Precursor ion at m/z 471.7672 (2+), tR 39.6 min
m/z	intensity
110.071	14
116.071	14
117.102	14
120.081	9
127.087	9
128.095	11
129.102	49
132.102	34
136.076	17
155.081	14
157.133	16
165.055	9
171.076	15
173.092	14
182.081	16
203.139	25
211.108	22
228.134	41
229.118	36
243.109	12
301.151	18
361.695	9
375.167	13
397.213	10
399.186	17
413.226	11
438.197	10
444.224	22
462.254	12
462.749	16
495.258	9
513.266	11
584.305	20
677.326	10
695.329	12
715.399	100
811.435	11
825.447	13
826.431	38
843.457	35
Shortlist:
#1 VQKEGPTAL [99%]
Chemical formula: C41H71N11O14 | Monoisotopic mass: 941.5182 Da | Cleavages seen: 4 of 8 | From protein: Kanadaptin (SLC4A1AP, Q9BWU0) | Residues: 46-54 | Neutral mass: 941.520 Da
Peak annotations:
127.087  GP-CO internal
132.102  y(1)
155.081  GP internal
173.092  TA internal
203.139  y(2)
211.108  b(2)-NH3
228.134  b(2)
361.695  b(7)-H2O++
397.213  b(8)-H2O++
413.226  y(8)-H2O++
715.399  y(7)
811.435  b(8)
825.447  y(8)-H2O
826.431  y(8)-NH3
843.457  y(8)

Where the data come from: Species of origin: Homo sapiens. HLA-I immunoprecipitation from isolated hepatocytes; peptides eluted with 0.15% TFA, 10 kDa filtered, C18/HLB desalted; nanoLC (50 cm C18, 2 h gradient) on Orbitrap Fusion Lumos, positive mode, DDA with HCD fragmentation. Experimental condition: extract: HLA-I bound peptides (immunoprecipitation). Measurement was carried out with no protease digestion. Note that the data were acquired on Orbitrap Fusion Lumos with HCD fragmentation.